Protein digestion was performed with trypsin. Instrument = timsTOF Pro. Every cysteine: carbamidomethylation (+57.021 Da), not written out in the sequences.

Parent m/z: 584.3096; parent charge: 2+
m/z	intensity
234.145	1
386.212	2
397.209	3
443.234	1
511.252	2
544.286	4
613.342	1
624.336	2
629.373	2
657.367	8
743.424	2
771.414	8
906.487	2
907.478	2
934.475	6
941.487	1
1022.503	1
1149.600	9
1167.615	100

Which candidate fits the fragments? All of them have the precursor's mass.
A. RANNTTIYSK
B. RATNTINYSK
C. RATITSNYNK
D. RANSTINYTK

RATNTINYSK, labeled B. Number of matched b and y ions: 6 for A, 10 for B, 2 for C and 1 for D.

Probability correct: 99%
Annotation: y2 = 234.15, b7 2+ = 386.21, y3 = 397.21, b4 = 443.23, y4 = 511.25, b5 = 544.29, y5 = 624.34, a6 = 629.37, b6 = 657.37, b7 = 771.41, a8 = 906.49, b8 = 934.48, p = 1167.62